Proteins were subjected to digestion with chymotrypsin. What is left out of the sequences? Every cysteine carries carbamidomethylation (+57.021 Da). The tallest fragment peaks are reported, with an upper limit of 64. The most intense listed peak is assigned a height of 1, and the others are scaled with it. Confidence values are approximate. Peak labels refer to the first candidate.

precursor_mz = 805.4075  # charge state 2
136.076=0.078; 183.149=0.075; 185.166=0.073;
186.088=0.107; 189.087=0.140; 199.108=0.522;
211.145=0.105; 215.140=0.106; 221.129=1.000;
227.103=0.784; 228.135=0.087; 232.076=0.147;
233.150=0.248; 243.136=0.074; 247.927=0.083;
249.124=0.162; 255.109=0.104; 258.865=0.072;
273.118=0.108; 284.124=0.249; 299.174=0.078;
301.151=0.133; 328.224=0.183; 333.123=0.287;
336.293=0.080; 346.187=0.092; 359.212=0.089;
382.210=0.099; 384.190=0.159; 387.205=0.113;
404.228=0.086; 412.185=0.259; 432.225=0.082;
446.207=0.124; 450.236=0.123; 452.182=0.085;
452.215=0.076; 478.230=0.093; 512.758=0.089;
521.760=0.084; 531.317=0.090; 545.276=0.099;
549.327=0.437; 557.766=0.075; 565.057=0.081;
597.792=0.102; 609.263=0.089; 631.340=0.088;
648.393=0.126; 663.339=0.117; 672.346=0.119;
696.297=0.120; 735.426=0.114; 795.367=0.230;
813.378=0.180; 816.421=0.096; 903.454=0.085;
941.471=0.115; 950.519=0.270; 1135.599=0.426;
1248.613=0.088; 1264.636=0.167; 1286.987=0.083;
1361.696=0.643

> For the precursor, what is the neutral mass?
The m/z less the proton mass (1.00728), all multiplied by 2, is 1608.800 Da.

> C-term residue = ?
Residue: leucine or isoleucine (L/I).

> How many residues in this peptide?
Number of residues: 16.

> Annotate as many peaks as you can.
y2 233.150, y5 549.327, y6 648.393, y7 735.426, y10 950.519, y12 1135.599, y13 1264.636, y14 1361.696, b2 249.124, y2-H2O 215.140, y5-H2O 531.317, y14-H2O++ 672.346, a2 221.129, internal QGS-H2O 255.109, internal QGS 273.118, internal PEG 284.124, internal PEGQ 412.185

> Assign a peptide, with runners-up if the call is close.
1. TFPEGQGSASVKTSTL - 0.99

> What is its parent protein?
Major sperm protein (CELE_F21H7.5, O45386), residues 186 to 201.

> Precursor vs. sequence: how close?
m/z calculated: 805.4070. Resulting error: +0.6 ppm.